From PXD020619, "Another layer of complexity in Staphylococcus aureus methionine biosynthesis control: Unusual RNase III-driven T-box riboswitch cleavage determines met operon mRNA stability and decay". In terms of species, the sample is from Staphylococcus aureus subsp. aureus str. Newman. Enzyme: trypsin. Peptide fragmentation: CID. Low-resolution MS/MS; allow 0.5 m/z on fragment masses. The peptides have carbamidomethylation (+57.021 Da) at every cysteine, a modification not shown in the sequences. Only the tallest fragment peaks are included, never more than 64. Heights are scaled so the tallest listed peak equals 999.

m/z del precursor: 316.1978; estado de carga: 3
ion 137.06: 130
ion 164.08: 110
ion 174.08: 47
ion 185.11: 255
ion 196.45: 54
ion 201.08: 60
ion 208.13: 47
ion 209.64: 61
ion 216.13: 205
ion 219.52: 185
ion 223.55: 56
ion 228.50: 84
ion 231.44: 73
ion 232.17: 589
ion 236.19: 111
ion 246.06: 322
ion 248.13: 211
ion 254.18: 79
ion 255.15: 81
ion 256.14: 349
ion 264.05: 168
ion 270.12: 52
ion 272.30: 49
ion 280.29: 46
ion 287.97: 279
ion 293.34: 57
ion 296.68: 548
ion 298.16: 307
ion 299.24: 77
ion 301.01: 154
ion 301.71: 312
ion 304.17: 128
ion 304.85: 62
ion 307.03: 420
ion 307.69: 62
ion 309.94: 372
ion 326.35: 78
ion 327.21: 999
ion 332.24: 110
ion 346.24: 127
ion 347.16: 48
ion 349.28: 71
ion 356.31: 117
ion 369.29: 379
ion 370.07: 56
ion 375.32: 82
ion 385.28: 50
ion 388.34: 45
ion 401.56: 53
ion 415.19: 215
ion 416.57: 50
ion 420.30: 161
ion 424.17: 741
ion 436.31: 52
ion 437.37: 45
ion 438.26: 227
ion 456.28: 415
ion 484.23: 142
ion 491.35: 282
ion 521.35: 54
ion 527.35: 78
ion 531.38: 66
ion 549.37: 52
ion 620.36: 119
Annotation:
  185.11 y_1
  256.14 y_2
  327.21 y_3
  164.08 y_3++
  456.28 y_4
  228.50 y_4++
  527.35 y_5
  264.05 y_5++
  356.31 y_7++
  424.17 y_8++
  236.19 b_2
  420.30 b_4
  491.35 b_5
  246.06 b_5++
  620.36 b_6
  346.24 b_7++
  438.26 y_4-H2O
  301.71 b_6-H2O++
Putative IDs:
1. VK(+8)ALAEAAR(+10) | 99%
Modified residues: a heavy SILAC label on K2 and a heavy SILAC label on R9
Chemical formula: C28[13C]12H73N7[15N]6O12
Monoisotopic mass: 945.5726 Da
Intensity explained: 45%
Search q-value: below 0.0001
Species: Staphylococcus aureus